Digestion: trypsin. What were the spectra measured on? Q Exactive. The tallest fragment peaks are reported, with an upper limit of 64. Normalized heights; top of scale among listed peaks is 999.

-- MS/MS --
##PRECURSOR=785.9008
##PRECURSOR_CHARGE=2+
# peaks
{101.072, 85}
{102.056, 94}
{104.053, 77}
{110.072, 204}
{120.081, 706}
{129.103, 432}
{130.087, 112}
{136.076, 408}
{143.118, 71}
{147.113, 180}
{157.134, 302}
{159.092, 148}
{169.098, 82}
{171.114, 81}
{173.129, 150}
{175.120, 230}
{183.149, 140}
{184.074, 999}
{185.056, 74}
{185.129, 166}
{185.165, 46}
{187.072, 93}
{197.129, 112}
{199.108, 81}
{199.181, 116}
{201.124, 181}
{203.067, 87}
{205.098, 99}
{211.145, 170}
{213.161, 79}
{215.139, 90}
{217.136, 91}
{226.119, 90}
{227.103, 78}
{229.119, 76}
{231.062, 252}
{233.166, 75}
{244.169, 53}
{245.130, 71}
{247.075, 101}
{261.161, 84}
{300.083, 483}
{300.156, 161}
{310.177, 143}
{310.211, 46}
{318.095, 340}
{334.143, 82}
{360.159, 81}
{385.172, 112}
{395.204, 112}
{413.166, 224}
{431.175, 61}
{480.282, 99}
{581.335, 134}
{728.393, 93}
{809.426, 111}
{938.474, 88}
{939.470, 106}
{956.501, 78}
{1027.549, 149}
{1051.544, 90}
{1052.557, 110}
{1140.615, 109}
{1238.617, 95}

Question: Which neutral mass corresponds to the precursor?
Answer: By the relation M = (m/z − 1.00728) × 2, M is 1569.787 Da.

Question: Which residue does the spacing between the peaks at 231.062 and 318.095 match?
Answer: The spacing of 87.033 matches serine (S), whose residue mass is 87.032.

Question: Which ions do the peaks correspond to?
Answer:
immonium F: 120.08
y1-18: 129.10
y1-17: 130.09
immonium Y: 136.08
y1: 147.11
a2: 203.07
b2: 231.06
b3-18: 300.08
internal IAD: 300.16
y2: 310.18
b3: 318.10
b4-18: 413.17
b4: 431.18
y4: 480.28
y5: 581.34
y6: 728.39
y8-17: 939.47
y8: 956.50
y9: 1027.55
y10: 1140.62

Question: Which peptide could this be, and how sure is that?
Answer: DDSIIADLFTGLYK, secure, 99%

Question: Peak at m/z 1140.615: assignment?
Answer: That peak, m/z 1140.615, is y10: the last 10 residues (IADLFTGLYK), charge 1+.

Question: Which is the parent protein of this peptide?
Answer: ubiquitinyl hydrolase 1 (NCU00480, Q7RWU7), residues 588 to 601.